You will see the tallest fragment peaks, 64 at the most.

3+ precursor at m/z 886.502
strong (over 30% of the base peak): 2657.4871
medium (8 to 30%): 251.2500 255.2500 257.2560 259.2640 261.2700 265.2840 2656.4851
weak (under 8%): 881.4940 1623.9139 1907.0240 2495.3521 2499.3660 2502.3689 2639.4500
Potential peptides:
* [+304.2071]-TSEASLGSGPK[+304.2071]PADAQTK[+304.2071], 60%
* something else, 40%
Ions assigned: 2657.4871 [p], 1623.9139 [b11], 1907.0240 [b14]

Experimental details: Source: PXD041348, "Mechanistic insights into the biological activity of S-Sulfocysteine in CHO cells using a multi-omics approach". Species of origin: Cricetulus griseus. The digest was prepared with trypsin. Data acquired on timsTOF Pro.